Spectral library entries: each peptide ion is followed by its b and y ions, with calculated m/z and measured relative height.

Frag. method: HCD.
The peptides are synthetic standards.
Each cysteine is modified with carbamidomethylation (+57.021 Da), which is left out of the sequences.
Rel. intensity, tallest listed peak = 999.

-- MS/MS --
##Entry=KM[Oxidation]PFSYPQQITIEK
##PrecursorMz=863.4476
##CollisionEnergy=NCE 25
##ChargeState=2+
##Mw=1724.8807
mass/charge;int;Ion
147.113;58;y1
276.138;507;b2
276.155;101;y2
389.239;58;y3
490.287;145;y4
520.259;43;b4
562.266;14;b9(2+)
603.371;29;y5
607.291;43;b5
669.332;43;b11(2+)
725.874;232;b12(2+)
770.354;101;b6
790.395;87;b13(2+)
799.400;391;y13(2+)
956.541;362;y8
995.466;14;b8
1119.604;116;y9
1206.636;145;y10
1236.608;58;b10
1337.656;43;b11
1353.705;43;y11
1450.758;999;y12
1579.782;43;b13
1597.793;29;y13

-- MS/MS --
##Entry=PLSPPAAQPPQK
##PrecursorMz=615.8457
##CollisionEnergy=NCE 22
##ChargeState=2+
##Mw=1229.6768
mass/charge;int;Ion
211.144;182;b2
298.176;313;b3
395.229;10;b4
418.735;40;y8(2+)
467.261;999;y9(2+)
469.277;101;y4
510.777;414;y10(2+)
597.336;20;y5
634.356;10;b7
668.373;30;y6
739.410;20;y7
762.414;61;b8
836.462;161;y8
933.515;404;y9
1020.547;303;y10
1133.631;20;y11

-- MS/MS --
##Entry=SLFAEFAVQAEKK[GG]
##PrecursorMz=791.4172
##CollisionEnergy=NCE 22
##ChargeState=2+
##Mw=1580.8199
mass/charge;int;Ion
201.123;390;b2
348.192;410;b3
389.251;300;y2
518.293;350;y3
548.271;340;b5
589.330;609;y4
661.343;310;b12(2+)
691.359;999;y11(2+)
695.340;250;b6
717.389;839;y5
766.377;360;b7
816.457;859;y6
865.445;310;b8
887.495;789;y7
1034.563;839;y8
1064.541;350;b10
1163.605;589;y9
1234.643;410;y10